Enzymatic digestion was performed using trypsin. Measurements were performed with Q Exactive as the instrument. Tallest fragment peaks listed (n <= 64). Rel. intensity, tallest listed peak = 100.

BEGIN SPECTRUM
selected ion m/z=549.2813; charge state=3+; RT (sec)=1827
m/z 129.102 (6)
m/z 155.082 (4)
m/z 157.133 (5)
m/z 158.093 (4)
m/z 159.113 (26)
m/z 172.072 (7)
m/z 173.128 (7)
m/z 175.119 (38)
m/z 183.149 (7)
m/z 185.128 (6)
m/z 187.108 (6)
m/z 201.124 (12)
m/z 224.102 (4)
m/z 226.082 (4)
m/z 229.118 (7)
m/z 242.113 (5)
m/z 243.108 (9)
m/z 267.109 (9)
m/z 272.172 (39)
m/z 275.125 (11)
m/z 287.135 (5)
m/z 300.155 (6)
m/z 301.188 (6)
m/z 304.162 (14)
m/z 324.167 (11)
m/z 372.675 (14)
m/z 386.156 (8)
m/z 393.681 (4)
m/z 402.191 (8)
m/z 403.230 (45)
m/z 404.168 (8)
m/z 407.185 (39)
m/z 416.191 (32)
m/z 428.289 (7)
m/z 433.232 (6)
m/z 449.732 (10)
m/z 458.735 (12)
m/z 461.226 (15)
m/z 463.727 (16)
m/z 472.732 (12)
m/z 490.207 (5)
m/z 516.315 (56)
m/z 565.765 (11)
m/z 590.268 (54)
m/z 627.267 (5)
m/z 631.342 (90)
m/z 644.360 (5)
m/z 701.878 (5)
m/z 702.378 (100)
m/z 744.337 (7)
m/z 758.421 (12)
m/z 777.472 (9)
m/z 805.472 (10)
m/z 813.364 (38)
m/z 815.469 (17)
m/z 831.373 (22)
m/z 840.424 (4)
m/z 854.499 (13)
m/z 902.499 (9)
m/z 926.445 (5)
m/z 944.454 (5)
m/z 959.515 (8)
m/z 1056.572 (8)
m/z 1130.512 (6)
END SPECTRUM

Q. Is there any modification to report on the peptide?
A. Nope.

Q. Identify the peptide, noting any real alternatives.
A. SVHHEPGSLADIVER
Estimated confidence: almost certain
Other contenders: none

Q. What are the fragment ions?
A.
175.12	y1
304.16	y2
403.23	y3
516.32	y4
631.34	y5
702.38	y6
815.47	y7
902.50	y8
959.52	y9
1056.57	y10
187.11	b2
324.17	b3
461.23	b4
590.27	b5
744.34	b7
372.68	b7++
831.37	b8
416.19	b8++
944.45	b9
472.73	b9++
565.77	b11++
158.09	y1-NH3
287.14	y2-NH3
813.36	b8-H2O
407.19	b8-H2O++
926.45	b9-H2O
463.73	b9-H2O++
159.11	a2
433.23	a4
155.08	int PG
157.13	int LA-CO
173.13	int SL-CO
185.13	int LA
201.12	int SL
224.10	int PGS-H2O
229.12	int DI
242.11	int PGS
267.11	int HE
275.13	int HH
300.16	int LAD
386.16	int HHE-H2O
404.17	int HHE

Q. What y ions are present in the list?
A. y1, y2, y3, y4, y5, y6, y7, y8, y9 and y10.

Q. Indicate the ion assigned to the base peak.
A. That peak, m/z 702.378, is y6: the last 6 residues (ADIVER), charge 1+.

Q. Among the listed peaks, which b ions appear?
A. b2, b3, b4, b5, b7, b8, b9 and b11.